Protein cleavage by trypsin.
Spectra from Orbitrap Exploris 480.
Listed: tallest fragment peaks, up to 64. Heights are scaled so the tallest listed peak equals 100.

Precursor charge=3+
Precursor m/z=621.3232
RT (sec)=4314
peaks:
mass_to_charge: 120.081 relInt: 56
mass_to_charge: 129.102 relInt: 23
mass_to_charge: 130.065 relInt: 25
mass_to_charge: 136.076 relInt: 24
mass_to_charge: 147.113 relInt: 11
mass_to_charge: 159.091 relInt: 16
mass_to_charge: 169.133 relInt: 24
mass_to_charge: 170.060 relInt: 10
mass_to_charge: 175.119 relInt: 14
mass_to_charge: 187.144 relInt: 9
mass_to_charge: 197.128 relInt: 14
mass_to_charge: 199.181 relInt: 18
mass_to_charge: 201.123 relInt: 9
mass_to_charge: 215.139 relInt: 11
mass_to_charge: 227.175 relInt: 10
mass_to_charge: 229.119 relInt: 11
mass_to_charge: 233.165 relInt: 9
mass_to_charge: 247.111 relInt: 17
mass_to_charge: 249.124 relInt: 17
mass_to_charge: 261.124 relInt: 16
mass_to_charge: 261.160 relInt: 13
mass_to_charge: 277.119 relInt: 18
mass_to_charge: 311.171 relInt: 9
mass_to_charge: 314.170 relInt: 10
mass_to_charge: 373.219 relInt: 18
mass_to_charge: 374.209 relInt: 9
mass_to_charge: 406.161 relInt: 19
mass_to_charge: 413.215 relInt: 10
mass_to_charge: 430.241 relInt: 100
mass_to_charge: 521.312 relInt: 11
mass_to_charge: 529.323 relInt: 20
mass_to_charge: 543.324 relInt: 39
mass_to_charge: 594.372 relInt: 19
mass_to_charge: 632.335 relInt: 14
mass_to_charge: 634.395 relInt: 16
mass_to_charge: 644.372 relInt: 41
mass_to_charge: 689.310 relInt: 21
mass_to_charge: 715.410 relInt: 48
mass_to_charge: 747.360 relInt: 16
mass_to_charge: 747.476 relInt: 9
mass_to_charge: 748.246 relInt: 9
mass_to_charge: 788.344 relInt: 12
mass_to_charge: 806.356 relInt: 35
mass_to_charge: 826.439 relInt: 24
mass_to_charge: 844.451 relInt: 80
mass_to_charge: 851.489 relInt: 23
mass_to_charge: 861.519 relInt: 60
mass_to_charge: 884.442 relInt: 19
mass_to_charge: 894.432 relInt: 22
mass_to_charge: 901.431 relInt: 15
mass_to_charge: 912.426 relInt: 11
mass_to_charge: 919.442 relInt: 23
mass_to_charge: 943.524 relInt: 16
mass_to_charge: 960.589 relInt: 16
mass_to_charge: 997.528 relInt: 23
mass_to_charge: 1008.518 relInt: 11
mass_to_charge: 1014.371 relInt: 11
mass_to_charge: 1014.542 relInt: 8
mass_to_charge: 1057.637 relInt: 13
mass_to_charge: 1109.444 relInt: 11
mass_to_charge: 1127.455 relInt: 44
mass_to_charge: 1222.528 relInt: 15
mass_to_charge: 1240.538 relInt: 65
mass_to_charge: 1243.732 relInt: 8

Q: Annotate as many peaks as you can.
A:
  175.119 y1
  373.219 y3
  430.241 y4
  543.324 y5
  644.372 y6
  715.410 y7
  844.451 y8
  943.524 y9
  277.119 b2
  406.161 b3
  806.356 b7
  919.442 b8
  413.215 y4-NH3
  826.439 y8-H2O
  788.344 b7-H2O
  901.431 b8-H2O
  249.124 a2
  187.144 LT-CO internal
  197.128 LT-H2O internal
  201.123 DL-CO internal
  215.139 LT internal
  229.119 DL internal
  120.081 imm F

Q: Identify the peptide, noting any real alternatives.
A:
1) FEELTADLVEATLGPTR (confident)
Probably mixed in: RIGGPIWAIFDSEAVAR (3+, m/z 620.01): b6 594.372, y6 632.335, y7 747.360, b8 851.489, y8 894.432